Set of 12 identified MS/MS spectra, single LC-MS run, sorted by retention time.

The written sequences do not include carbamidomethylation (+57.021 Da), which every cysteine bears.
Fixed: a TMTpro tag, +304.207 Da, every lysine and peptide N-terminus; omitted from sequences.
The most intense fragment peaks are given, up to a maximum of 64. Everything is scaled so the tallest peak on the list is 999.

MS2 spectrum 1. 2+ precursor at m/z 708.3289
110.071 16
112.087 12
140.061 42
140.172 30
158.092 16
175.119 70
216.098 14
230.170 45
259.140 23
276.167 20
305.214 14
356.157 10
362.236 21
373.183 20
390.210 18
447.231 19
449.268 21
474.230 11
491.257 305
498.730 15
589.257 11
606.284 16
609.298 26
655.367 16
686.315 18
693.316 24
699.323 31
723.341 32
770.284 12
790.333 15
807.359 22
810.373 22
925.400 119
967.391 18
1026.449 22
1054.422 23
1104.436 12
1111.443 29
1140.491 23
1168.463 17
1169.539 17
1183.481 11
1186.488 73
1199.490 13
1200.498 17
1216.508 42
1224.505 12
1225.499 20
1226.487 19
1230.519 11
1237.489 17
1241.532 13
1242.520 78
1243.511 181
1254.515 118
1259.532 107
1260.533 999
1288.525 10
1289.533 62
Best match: GSCNSDTNTR
Match probability: 0.99
Matched intensity: 32%
Order not fixed by the main ion series: none
Annotation: 112.087 = imm(R-NH3) | 158.092 = y1-NH3 | 175.119 = y1 | 259.140 = y2-NH3 | 276.167 = y2 | 305.214 = whole tag | 362.236 = b1 | 373.183 = y3-NH3 | 390.210 = y3 | 449.268 = b2 | 474.230 = y4-NH3 | 491.257 = y4 | 589.257 = y5-NH3 | 606.284 = y5 | 609.298 = b3 | 693.316 = y6 | 699.323 = prec-H2O^2 | 723.341 = b4 | 790.333 = y7-NH3 | 807.359 = y7 | 810.373 = b5 | 925.400 = b6 | 967.391 = y8 | 1026.449 = b7 | 1054.422 = y9 | 1140.491 = b8 | 1224.505 = b9-NH3 | 1241.532 = b9

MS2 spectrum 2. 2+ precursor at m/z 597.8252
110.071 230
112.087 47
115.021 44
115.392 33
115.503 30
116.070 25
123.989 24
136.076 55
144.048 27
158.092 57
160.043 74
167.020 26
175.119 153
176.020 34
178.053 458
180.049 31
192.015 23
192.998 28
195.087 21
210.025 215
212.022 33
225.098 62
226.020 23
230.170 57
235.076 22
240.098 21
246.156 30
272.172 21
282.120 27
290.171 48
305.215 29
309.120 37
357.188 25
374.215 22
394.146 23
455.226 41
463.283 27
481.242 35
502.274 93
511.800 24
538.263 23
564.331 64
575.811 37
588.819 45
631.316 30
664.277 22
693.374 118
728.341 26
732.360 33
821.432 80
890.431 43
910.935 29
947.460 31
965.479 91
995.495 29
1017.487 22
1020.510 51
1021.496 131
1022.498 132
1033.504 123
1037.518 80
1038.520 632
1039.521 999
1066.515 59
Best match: SATEQQAR
Match probability: 0.99
Matched intensity: 16%
Order not fixed by the main ion series: S1-A2
Annotation: 112.087 = imm(R-NH3) | 158.092 = y1-NH3 | 175.119 = y1 | 246.156 = y2 | 305.215 = whole tag | 357.188 = y3-NH3 | 374.215 = y3 | 463.283 = b2 | 502.274 = y4 | 564.331 = b3 | 588.819 = prec-H2O^2 | 631.316 = y5 | 693.374 = b4 | 732.360 = y6 | 821.432 = b5

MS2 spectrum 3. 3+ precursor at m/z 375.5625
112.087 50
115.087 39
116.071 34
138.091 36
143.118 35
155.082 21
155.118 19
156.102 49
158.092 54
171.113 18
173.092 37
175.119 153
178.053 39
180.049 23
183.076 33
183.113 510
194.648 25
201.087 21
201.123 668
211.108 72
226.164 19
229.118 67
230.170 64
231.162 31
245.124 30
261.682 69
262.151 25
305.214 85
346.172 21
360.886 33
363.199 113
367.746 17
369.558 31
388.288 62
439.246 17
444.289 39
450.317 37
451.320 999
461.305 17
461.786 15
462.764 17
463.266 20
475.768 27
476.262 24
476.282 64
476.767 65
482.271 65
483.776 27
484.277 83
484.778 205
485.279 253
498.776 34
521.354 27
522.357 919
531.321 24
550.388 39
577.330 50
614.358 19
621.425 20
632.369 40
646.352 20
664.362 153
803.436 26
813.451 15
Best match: RSTITSR
Match probability: 0.85
Matched intensity: 16%
Order not fixed by the main ion series: none
Annotation: 112.087 = imm(R-NH3) | 158.092 = y1-NH3 | 175.119 = y1 | 231.162 = b1^2 | 245.124 = y2-NH3 | 262.151 = y2 | 305.214 = whole tag | 346.172 = y3-NH3 | 363.199 = y3 | 369.558 = prec-H2O^3 | 476.282 = y4 | 531.321 = b2-NH3 | 577.330 = y5 | 632.369 = b3-NH3 | 646.352 = y6-H2O | 664.362 = y6

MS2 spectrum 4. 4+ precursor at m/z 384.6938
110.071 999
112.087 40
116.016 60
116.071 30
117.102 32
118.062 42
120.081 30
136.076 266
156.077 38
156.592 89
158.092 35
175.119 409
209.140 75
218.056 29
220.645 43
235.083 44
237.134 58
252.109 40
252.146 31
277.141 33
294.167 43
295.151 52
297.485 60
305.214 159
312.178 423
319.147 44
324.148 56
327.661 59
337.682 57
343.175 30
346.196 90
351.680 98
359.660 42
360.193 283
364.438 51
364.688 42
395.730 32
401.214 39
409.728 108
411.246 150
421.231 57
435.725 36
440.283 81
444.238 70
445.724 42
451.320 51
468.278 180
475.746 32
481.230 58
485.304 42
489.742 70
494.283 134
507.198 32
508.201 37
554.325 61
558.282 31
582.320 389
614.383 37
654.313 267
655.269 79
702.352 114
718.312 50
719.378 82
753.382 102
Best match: YNHVCM(ox)VHR
Match probability: 0.99
Matched intensity: 79%
Order not fixed by the main ion series: none
Annotation: 110.071 = imm(H) | 112.087 = imm(R-NH3) | 136.076 = imm(Y) | 156.592 = y2^2 | 158.092 = y1-NH3 | 175.119 = y1 | 209.140 = int HV-CO | 237.134 = int HV | 252.109 = int NH | 294.167 = y2-H2O | 295.151 = y2-NH3 | 305.214 = whole tag | 312.178 = y2 | 327.661 = y5-CH4SO^2 | 351.680 = b3-NH3^2 | 359.660 = y5^2 | 360.193 = b3^2 | 401.214 = b4-NH3^2 | 409.728 = b4^2 | 411.246 = y3 | 440.283 = a1 | 468.278 = b1 | 481.230 = b5-NH3^2 | 489.742 = b5^2 | 494.283 = y4-CH4SO | 554.325 = a2 | 558.282 = y4 | 582.320 = b2 | 654.313 = y5-CH4SO | 702.352 = b3-NH3 | 718.312 = y5 | 719.378 = b3 | 753.382 = y6-CH4SO

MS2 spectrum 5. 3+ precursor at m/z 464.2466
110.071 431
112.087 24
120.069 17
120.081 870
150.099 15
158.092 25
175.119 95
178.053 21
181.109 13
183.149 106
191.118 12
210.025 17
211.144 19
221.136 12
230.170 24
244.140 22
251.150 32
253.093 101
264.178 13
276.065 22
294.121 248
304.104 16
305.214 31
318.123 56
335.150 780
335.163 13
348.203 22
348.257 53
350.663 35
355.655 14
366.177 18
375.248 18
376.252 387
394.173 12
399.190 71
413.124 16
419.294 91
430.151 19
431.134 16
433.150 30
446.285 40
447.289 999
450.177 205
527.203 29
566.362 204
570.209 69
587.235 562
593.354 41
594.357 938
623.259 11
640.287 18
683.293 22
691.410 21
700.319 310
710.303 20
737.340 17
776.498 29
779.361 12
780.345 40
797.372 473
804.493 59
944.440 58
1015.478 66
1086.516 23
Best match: AAFPLHDCR
Match probability: 0.99
Matched intensity: 94%
Order not fixed by the main ion series: none
Annotation: 110.071 = imm(H) | 112.087 = imm(R-NH3) | 120.081 = imm(F) | 158.092 = y1-NH3 | 175.119 = y1 | 183.149 = int PL-CO | 211.144 = int PL | 251.150 = int LH | 253.093 = int HD | 276.065 = int DC | 294.121 = y4^2 | 305.214 = whole tag | 318.123 = y2-NH3 | 335.150 = y2 | 348.203 = int PLH | 348.257 = a1 | 350.663 = y5^2 | 366.177 = int LHD | 376.252 = b1 | 399.190 = y6^2 | 413.124 = int HDC | 419.294 = a2 | 433.150 = y3-NH3 | 447.289 = b2 | 450.177 = y3 | 566.362 = a3 | 570.209 = y4-NH3 | 587.235 = y4 | 594.357 = b3 | 623.259 = int PLHDC | 683.293 = y5-NH3 | 691.410 = b4 | 700.319 = y5 | 776.498 = a5 | 779.361 = y6-H2O | 780.345 = y6-NH3 | 797.372 = y6 | 804.493 = b5 | 944.440 = y7 | 1015.478 = y8

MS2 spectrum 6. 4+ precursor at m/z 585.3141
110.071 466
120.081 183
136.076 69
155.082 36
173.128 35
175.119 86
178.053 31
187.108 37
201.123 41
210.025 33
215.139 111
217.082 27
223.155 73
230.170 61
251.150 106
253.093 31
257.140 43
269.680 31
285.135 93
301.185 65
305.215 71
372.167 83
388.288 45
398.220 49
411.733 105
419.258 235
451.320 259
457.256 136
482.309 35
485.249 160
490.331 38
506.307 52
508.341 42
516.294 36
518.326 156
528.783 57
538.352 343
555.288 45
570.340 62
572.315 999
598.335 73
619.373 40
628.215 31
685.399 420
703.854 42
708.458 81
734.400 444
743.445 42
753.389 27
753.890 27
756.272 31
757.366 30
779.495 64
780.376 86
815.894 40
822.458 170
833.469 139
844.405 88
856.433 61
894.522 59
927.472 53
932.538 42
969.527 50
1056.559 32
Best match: NVTDVVNTCHDAGISK
Match probability: 0.99
Matched intensity: 41%
Order not fixed by the main ion series: N7-C9
Annotation: 110.071 = imm(H) | 269.680 = y2^2 | 305.215 = whole tag | 419.258 = b1 | 451.320 = y1 | 490.331 = a2 | 516.294 = y7^2 | 518.326 = b2 | 538.352 = y2 | 619.373 = b3 | 703.854 = y10^2 | 708.458 = y4 | 734.400 = b4 | 753.389 = y11^2 | 753.890 = y11^2 M+1 | 779.495 = y5 | 780.376 = b11^2 | 815.894 = b12^2 | 833.469 = b5 | 844.405 = b13^2 | 894.522 = y6 | 932.538 = b6

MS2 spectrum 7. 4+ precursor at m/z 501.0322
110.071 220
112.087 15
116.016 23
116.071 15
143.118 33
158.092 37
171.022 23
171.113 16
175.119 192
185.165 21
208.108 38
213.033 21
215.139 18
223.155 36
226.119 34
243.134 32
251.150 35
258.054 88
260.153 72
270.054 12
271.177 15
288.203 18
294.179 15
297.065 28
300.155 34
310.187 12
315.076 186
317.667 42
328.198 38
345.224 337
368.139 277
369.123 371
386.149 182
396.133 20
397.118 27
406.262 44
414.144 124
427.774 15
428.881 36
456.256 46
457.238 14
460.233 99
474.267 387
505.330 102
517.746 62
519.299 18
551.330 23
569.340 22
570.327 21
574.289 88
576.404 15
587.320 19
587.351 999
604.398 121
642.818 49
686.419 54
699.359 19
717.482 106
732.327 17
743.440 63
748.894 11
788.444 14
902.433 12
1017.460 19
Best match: TVVLHIDGLDDTSRR
Match probability: 0.99
Matched intensity: 28%
Order not fixed by the main ion series: G8-D10, T12-R14
Annotation: 110.071 = imm(H) | 112.087 = imm(R-NH3) | 158.092 = y1-NH3 | 175.119 = y1 | 251.150 = y4-H2O^2 | 260.153 = y4^2 | 317.667 = y5^2 | 406.262 = b1 | 427.774 = b5^2 | 428.881 = y11^3 | 460.233 = y8^2 | 505.330 = b2 | 517.746 = y9^2 | 519.299 = y4 | 574.289 = y10^2 | 576.404 = a3 | 604.398 = b3 | 642.818 = y11^2 | 699.359 = y12^2 | 717.482 = b4 | 732.327 = y6-NH3 | 748.894 = y13^2 | 902.433 = y8-NH3 | 1017.460 = y9-NH3

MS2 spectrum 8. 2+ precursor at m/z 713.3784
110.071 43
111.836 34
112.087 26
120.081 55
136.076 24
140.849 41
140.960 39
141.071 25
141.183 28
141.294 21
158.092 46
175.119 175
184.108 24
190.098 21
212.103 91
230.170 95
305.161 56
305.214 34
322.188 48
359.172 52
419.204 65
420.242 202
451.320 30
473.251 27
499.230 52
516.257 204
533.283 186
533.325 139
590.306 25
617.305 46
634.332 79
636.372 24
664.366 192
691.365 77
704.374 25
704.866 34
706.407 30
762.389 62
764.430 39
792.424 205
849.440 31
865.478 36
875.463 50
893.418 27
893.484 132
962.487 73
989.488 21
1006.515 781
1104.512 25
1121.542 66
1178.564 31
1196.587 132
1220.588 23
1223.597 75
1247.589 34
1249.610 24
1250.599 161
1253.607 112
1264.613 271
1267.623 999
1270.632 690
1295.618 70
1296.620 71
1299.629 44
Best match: DLMQTPNFR
Match probability: 0.99
Matched intensity: 44%
Order not fixed by the main ion series: P6-N7
Annotation: 112.087 = imm(R-NH3) | 120.081 = imm(F) | 158.092 = y1-NH3 | 175.119 = y1 | 184.108 = int PN-CO | 212.103 = int PN | 305.161 = y2-NH3 | 305.214 = whole tag | 322.188 = y2 | 359.172 = int PNF | 419.204 = y3-NH3 | 420.242 = b1 | 516.257 = y4-NH3 | 533.283 = y4 | 533.325 = b2 | 617.305 = y5-NH3 | 634.332 = y5 | 636.372 = a3 | 664.366 = b3 | 704.374 = prec-H2O^2 | 704.866 = prec-NH3^2 | 762.389 = y6 | 764.430 = a4 | 792.424 = b4 | 875.463 = b5-H2O | 989.488 = y8-NH3 | 1006.515 = y8

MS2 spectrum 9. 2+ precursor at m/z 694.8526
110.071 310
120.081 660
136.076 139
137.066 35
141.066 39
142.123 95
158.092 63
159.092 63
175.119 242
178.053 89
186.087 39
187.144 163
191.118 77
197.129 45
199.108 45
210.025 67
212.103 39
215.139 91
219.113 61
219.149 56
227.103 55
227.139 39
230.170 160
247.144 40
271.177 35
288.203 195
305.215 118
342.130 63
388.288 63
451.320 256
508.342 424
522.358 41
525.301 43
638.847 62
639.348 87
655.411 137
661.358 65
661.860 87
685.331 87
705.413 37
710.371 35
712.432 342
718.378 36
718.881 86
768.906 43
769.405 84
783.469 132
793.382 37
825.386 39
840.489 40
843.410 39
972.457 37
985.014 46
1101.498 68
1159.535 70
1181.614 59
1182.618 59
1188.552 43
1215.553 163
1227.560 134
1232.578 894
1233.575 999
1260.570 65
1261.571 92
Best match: GYCWTELR
Match probability: 0.90
Matched intensity: 13%
Order not fixed by the main ion series: G1-Y2, W4-T5
Annotation: 136.076 = imm(Y) | 158.092 = y1-NH3 | 159.092 = imm(W) | 175.119 = y1 | 271.177 = y2-NH3 | 288.203 = y2 | 305.215 = whole tag | 525.301 = b2 | 685.331 = b3 | 972.457 = b5 | 1101.498 = b6

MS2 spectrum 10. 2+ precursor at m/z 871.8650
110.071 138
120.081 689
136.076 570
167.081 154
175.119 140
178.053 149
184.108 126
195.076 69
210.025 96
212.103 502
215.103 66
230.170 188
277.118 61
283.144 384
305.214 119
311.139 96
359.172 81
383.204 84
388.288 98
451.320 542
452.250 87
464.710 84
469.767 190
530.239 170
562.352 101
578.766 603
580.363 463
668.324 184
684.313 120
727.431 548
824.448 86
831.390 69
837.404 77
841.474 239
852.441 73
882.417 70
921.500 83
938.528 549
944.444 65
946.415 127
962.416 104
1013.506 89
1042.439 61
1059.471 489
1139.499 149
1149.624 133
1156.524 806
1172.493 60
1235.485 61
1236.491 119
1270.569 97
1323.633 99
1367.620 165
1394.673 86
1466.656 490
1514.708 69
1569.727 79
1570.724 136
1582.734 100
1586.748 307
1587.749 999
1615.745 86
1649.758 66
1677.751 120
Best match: M(ox)TDYDCEFENV
Match probability: 0.90
Matched intensity: 15%
Order not fixed by the main ion series: T2-D3, C6-E7, F8-V11
Annotation: 120.081 = imm(F) | 136.076 = imm(Y) | 215.103 = y2-NH3 | 305.214 = whole tag | 452.250 = b1 | 668.324 = b3 | 831.390 = b4 | 882.417 = b5-CH4SO | 946.415 = b5 | 1235.485 = b7

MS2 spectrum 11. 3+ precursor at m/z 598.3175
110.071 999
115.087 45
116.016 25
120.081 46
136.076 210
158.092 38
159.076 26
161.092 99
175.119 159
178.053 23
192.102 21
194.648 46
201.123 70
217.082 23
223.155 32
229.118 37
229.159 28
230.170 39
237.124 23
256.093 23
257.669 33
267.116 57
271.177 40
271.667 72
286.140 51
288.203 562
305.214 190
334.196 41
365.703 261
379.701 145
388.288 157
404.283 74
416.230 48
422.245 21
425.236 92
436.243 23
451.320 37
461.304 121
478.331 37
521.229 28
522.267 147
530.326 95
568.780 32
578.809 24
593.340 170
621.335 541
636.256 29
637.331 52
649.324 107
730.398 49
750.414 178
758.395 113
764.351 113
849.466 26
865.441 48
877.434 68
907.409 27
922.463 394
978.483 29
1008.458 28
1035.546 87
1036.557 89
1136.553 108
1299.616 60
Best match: VGCHIGDLYADLR
Match probability: 0.99
Matched intensity: 69%
Order not fixed by the main ion series: Y9-D11
Annotation: 110.071 = imm(H) | 136.076 = imm(Y) | 158.092 = y1-NH3 | 175.119 = y1 | 201.123 = int DL-CO | 229.118 = int DL | 271.177 = y2-NH3 | 286.140 = int IGD | 288.203 = y2 | 305.214 = whole tag | 379.701 = b4^2 | 404.283 = b1 | 436.243 = b5^2 | 461.304 = b2 | 522.267 = b7^2 | 578.809 = b8^2 | 593.340 = a3 | 621.335 = b3 | 637.331 = y5 | 730.398 = a4 | 750.414 = y6 | 758.395 = b4 | 865.441 = y7 | 922.463 = y8 | 1035.546 = y9 | 1036.557 = y9 M+1

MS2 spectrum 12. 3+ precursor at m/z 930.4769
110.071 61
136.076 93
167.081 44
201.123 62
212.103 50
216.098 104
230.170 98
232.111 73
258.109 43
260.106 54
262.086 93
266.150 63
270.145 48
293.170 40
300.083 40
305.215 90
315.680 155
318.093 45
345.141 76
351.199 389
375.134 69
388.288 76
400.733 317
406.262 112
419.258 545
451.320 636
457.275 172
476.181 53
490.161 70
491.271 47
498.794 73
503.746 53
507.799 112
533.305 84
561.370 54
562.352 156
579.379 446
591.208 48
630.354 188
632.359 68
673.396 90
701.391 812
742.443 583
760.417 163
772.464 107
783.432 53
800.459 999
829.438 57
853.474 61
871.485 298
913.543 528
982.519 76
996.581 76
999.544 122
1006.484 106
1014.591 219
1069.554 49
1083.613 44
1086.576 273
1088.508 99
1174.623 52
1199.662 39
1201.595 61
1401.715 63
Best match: NPNAVLTCVDDSLSQEYQK
Match probability: 0.90
Matched intensity: 75%
Order not fixed by the main ion series: P2-N3, V9-D10, D11-S12
Annotation: 136.076 = imm(Y) | 201.123 = int SL | 212.103 = int PN | 216.098 = int SQ | 232.111 = int CV-CO | 258.109 = int QE | 260.106 = int CV | 262.086 = int TC | 300.083 = int DDS-H2O | 305.215 = whole tag | 318.093 = int DDS | 345.141 = int SQE | 375.134 = int CVD | 419.258 = b1 | 451.320 = y1 | 476.181 = int TCVD | 490.161 = int CVDD | 491.271 = y5-H2O^2 | 561.370 = y2-H2O | 562.352 = y2-NH3 | 579.379 = y2 | 630.354 = b3 | 673.396 = a4 | 701.391 = b4 | 742.443 = y3 | 772.464 = a5 | 783.432 = b5-NH3 | 800.459 = b5 | 853.474 = y4-H2O | 871.485 = y4 | 913.543 = b6 | 982.519 = y5-NH3 | 996.581 = b7-H2O | 999.544 = y5 | 1014.591 = b7 | 1069.554 = y6-NH3 | 1086.576 = y6 | 1174.623 = b8 | 1199.662 = y7 | 1401.715 = y9

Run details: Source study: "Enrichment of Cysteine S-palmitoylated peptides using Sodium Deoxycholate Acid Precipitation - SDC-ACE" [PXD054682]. The study's record names Acyrthosiphon pisum and Mus musculus. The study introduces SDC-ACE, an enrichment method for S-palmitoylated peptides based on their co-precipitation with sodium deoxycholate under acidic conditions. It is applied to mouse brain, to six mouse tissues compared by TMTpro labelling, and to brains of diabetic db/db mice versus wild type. Carbonate membrane enrichment, NEM blocking of free cysteines, Lys-C/trypsin digestion, TMTpro labelling, SDC acid precipitation, DTT de-palmitoylation and iodoacetamide alkylation, high-pH RP fractionation into 20 fractions; nanoLC C18, Orbitrap Exploris 480, HCD. Experimental condition: material: tissue membrane protein fraction (pooled TMT mix of six tissues); tmt channels: kidney, heart, brain, liver, brown adipose tissue, white adipose tissue (2 replicates each), tissue mixture; extract: SDC-ACE enriched de-palmitoylated peptides; method: TMTpro labelling, high pH RP fractionation, Orbitrap Exploris 480, HCD; fraction: high pH fraction 04. Digestion protease: trypsin. Fragmentation mode: HCD.